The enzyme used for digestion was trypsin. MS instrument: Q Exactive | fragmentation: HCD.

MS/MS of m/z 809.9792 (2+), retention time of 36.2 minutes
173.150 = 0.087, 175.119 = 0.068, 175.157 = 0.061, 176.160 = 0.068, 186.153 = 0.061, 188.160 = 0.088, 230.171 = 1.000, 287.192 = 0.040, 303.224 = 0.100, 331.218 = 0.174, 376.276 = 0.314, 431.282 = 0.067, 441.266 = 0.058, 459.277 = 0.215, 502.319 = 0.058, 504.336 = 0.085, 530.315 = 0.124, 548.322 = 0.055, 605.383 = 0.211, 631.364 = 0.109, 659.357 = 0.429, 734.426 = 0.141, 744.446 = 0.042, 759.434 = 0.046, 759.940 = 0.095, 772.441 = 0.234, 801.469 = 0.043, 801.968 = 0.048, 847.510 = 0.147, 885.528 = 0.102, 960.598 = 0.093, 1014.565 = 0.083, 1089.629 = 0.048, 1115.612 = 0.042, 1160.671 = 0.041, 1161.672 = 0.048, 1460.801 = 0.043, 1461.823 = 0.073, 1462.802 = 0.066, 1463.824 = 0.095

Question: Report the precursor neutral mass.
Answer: It is 1617.944 Da, since (m/z − 1.00728) × 2 gives that value.

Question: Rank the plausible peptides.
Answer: [TMT6plex]-TQAEILETQK[TMT6plex]
ID confidence: very high
Next best: none in contention

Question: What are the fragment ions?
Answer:
376.276 → y_1
504.336 → y_2
605.383 → y_3
734.426 → y_4
847.510 → y_5
960.598 → y_6
1089.629 → y_7
1160.671 → y_8
331.218 → b_1
459.277 → b_2
530.315 → b_3
659.357 → b_4
772.441 → b_5
885.528 → b_6
1014.565 → b_7
1115.612 → b_8
441.266 → b_2-H2O
303.224 → a_1
431.282 → a_2
502.319 → a_3
631.364 → a_4
744.446 → a_5
801.469 → precursor-NH3 2+
230.171 → whole tag
801.968 → precursor-NH3 2+ 13C
1161.672 → y_8 13C

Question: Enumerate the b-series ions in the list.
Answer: b1, b2, b3, b4, b5, b6, b7 and b8.

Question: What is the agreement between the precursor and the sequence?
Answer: The theoretical value, m/z 809.9744, yields a relative error of +5.9 ppm.